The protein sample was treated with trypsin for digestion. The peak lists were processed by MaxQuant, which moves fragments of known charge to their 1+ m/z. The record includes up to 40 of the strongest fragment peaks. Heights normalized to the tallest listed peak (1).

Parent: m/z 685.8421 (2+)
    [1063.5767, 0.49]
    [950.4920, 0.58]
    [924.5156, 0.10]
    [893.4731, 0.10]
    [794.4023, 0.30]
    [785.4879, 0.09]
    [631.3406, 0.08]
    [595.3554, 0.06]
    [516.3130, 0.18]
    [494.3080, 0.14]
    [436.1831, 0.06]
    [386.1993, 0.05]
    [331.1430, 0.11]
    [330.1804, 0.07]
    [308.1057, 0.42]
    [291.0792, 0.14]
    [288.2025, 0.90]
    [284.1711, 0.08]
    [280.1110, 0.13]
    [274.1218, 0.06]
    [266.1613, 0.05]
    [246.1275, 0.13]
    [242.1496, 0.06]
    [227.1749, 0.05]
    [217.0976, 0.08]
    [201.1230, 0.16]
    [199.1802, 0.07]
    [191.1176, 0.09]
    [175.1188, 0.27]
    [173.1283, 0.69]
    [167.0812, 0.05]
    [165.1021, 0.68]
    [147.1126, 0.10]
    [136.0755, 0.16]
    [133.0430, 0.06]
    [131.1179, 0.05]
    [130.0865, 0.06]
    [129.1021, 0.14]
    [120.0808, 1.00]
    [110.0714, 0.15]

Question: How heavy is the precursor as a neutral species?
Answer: A neutral mass of 1369.670 Da follows from (m/z − 1.00728) × 2.

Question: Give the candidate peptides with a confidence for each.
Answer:
1) FC(+57.02)LGVYDLDLR (prob. 99%)

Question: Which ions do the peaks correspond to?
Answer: imm. F = 120.0808 | imm. C(cam) = 133.0430 | imm. Y = 136.0755 | y1 = 175.1188 | internal C(+57.02)L-CO = 246.1275 | internal C(+57.02)L = 274.1218 | a2 = 280.1110 | y2 = 288.2025 | b2 = 308.1057 | internal C(+57.02)LG = 331.1430 | y3-NH3 = 386.1993 | y4 = 516.3130 | y5 = 631.3406 | y6 = 794.4023 | y7 = 893.4731 | y8 = 950.4920 | y9 = 1063.5767

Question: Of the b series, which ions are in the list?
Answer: b2.

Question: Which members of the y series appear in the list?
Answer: y1, y2, y4, y5, y6, y7, y8 and y9.